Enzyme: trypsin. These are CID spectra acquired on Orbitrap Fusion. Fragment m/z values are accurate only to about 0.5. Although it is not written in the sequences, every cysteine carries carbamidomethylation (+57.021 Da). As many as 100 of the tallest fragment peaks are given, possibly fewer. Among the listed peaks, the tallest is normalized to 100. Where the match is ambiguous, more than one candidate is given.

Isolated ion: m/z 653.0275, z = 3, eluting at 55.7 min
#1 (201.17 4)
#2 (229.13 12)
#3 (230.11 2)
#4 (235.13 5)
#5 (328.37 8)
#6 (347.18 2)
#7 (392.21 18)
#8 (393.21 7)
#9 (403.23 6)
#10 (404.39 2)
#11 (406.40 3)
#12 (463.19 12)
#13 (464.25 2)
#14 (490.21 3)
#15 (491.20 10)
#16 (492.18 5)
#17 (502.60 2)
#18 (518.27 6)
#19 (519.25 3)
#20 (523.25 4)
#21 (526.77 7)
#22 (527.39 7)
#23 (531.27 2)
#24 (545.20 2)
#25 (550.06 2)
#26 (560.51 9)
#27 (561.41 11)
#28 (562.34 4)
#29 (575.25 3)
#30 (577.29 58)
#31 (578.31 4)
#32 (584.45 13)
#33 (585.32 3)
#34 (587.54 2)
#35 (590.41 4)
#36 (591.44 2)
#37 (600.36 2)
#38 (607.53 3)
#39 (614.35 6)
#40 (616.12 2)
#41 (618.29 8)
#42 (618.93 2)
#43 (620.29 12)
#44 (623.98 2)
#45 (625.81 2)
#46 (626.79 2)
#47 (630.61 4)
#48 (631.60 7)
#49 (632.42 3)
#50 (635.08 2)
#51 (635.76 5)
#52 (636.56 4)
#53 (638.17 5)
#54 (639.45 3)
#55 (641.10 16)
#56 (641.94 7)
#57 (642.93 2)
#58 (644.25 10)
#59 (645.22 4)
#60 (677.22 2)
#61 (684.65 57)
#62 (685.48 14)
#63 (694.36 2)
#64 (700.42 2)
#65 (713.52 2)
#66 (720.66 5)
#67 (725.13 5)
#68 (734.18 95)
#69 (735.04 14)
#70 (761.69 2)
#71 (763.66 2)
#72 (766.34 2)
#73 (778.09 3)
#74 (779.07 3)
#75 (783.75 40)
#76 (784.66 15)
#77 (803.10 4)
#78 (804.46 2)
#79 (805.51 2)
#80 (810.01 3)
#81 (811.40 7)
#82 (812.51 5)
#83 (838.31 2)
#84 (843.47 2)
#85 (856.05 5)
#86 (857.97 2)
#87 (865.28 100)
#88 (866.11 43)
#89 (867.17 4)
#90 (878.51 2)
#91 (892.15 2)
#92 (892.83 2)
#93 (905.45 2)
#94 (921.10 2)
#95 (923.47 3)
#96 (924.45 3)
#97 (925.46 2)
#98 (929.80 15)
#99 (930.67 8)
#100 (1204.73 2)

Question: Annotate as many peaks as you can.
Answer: y(3) +VER 403.23; y(4) +D 518.27; y(5)++ +H 328.37; y(7) +GV 811.40; y(9)++ +KL 526.77; y(10)++ +D 584.45; y(11)++ +L 641.10; y(12)++ +S 684.65; y(13)++ +V 734.18; y(14)++ +V 783.75; y(15)++ +Y 865.28; y(15)+++ 577.29; y(16)++ +E 929.80; y(16)+++ 620.29; b(2) +VE 229.13; b(3) +Y 392.21; b(4) +V 491.20; b(5) +V 590.41; b(8) +SLD 905.45; b(14)++ 778.09; a(2) 201.17; y(8)++ or a(4) 463.19; y(3) isotope 404.39; y(4) isotope 519.25; b(5) isotope 591.44

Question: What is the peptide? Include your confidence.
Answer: VEYVVSLDKLGVHDVER 99%

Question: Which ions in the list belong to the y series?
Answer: y3, y4, y5, y7, y9, y10, y11, y12, y13, y14, y15 and y16.

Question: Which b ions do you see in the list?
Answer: b2, b3, b4, b5, b8 and b14.

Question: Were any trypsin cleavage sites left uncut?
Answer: 1 (after K9).